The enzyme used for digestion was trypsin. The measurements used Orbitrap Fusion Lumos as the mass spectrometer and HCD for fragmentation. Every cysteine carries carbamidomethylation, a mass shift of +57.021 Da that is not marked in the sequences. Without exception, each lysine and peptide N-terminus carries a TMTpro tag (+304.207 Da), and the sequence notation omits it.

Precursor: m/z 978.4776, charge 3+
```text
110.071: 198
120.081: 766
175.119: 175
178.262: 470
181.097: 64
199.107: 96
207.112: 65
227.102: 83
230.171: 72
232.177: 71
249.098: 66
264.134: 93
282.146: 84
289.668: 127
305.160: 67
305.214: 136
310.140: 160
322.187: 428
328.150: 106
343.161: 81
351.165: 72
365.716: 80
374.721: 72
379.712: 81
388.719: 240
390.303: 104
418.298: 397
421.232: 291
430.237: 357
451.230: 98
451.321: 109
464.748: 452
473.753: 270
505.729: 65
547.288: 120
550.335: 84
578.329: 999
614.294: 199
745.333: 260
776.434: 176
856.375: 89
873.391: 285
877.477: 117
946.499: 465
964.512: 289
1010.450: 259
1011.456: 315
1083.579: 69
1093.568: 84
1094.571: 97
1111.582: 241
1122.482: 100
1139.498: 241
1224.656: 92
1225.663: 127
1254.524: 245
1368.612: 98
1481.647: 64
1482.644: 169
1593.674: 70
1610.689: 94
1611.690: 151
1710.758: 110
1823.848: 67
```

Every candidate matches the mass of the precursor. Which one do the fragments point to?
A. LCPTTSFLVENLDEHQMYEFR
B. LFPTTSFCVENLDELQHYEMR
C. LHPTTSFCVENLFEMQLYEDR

A fits best.

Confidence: 99%
Annotation: 175.119 = y1 +R; 322.187 = y2 +F; 451.230 = y3 +E; 614.294 = y4 +Y; 745.333 = y5 +M; 873.391 = y6 +Q; 1010.450 = y7 +H; 505.729 = y7²⁺; 1139.498 = y8 +E; 1254.524 = y9 +D; 1481.647 = y11 +NL; 1610.689 = y12 +E; 418.298 = b1 +L; 578.329 = b2 +C; 776.434 = b4 +PT; 877.477 = b5 +T; 964.512 = b6 +S; 1111.582 = b7 +F; 1224.656 = b8 +L; 305.160 = y2-NH3; 1593.674 = y12-NH3; 946.499 = b6-H2O; 1093.568 = b7-H2O; 390.303 = a1; 550.335 = a2; 1083.579 = a7; 181.097 = int(PT-H2O); 199.107 = int(PT); 343.161 = int(VEN); 110.071 = H immonium; 120.081 = F immonium; 305.214 = cleaved tag; 1011.456 = y7 M+1; 1094.571 = b7-H2O M+1; 1225.663 = b8 M+1; 1611.690 = y12 M+1